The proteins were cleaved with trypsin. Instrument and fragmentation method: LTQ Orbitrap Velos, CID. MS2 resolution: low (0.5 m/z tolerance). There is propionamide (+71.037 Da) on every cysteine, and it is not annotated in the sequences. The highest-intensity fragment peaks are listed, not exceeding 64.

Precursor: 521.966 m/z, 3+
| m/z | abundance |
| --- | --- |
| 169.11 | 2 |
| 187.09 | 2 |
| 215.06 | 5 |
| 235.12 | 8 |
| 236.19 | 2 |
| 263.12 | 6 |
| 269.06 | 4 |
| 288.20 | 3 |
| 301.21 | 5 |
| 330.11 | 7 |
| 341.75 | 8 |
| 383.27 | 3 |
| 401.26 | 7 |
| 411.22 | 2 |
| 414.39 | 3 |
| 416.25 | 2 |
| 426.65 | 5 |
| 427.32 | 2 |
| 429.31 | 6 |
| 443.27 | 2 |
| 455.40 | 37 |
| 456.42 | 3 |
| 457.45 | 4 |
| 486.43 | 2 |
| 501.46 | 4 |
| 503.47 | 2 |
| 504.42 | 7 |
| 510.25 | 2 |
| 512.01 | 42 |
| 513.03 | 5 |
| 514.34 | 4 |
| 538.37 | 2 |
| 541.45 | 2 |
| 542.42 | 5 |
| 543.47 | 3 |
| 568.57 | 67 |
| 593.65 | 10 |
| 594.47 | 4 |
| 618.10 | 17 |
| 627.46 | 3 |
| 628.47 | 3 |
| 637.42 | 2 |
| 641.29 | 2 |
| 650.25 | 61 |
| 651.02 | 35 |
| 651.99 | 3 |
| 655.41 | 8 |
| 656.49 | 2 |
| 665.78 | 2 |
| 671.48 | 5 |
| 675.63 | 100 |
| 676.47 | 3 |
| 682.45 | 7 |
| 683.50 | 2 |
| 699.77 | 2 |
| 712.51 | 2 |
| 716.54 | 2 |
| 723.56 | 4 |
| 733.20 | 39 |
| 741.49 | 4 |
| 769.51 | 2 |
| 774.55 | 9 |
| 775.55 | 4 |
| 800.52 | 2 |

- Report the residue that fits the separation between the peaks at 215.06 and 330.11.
  The two peaks differ by 115.05; this matches aspartate (D), residue mass 115.03.

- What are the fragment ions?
  y6 = 682.45 | y9²⁺ +GGI = 455.40 | y10²⁺ +L = 512.01 | y11²⁺ +L = 568.57 | y12²⁺ +V = 618.10 | y13²⁺ +D = 675.63 | y14²⁺ +D = 733.20 | b2 +VD = 215.06 | b3 +D = 330.11 | b4 +V = 429.31 | b5 +L = 542.42 | b6 +L = 655.41 | b7 +G = 712.51 | b8 +G = 769.51 | b4-H2O = 411.22 | b6 iso1 = 656.49 | y6 iso1 = 683.50

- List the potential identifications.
  VDDVLLGGIPAPNRK 99%

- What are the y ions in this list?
  y6, y9, y10, y11, y12, y13 and y14.

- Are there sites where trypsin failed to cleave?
  Cleavage did not occur after R14; the total is 1.

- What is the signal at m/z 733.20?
  m/z 733.20: y14²⁺, the last 14 residues (DDVLLGGIPAPNRK), charge 2+.

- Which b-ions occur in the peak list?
  b2, b3, b4, b5, b6, b7 and b8.